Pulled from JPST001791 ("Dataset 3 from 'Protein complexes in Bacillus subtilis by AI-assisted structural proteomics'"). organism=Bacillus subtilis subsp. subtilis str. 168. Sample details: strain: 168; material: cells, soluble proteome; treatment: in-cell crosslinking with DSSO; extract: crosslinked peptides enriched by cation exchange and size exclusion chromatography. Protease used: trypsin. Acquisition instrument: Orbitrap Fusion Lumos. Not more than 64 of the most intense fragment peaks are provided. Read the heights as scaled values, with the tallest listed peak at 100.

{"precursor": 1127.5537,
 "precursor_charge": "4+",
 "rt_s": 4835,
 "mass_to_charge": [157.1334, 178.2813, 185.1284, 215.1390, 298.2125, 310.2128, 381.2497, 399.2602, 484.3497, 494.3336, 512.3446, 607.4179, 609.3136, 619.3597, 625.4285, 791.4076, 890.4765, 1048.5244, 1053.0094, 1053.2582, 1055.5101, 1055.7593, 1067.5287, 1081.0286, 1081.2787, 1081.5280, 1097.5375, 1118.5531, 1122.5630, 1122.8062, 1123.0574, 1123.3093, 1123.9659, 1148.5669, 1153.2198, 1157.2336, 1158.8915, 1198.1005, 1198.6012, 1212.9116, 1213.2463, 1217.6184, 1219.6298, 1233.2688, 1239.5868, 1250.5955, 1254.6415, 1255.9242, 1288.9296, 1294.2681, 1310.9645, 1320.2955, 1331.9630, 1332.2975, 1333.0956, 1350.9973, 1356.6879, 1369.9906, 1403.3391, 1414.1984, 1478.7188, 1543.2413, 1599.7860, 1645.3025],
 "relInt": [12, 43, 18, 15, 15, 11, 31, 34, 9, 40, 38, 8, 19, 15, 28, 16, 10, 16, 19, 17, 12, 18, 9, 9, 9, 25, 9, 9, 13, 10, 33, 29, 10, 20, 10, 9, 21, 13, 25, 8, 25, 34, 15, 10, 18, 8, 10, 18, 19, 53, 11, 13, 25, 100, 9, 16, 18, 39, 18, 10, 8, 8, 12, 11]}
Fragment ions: y5+ (619.36), y7+ +GD (791.41), y8+ +V (890.48), y11+ +PET (1217.62), y11++ (609.31), y18++ (1048.52), y20++ +AE (1148.57), y21++ +V (1198.10), y22++ +I (1254.64), y24++ +GF (1356.69), y25++ +D (1414.20), y26++ +E (1478.72), y27++ +E (1543.24), y28++ +L (1599.79), y30+++ +QM (1153.22), y32+++ +EY (1250.60), y33+++ +D (1288.93), b2+ +AL (185.13), b3+ +L (298.21), b4+ +T (399.26), b32+++ (1239.59), b4-H2O+ (381.25), a2+ (157.13), y21++ iso1 (1198.60)
Peptide: ALLTMIDEYQMLEEDGFIVAEHDREVELPETVGDLVMTR
Probability correct: 98%
Not ruled out: -
Mods: none
Chemical formula: C196H312N48O67S3
Intensity explained: 33%
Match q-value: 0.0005
Protein: Ribosomal RNA small subunit methyltransferase D (B4122_3452, A0AAP1DZE1)
Position in protein: 96-134
Measured neutral mass: 4506.186 Da
Stretches of unproven order: A1-L2, M5-I6, E8-Y9, Q10-M11, G16-F17, A20-E21, H22-L28, P29-T31, G33-D34, L35-R39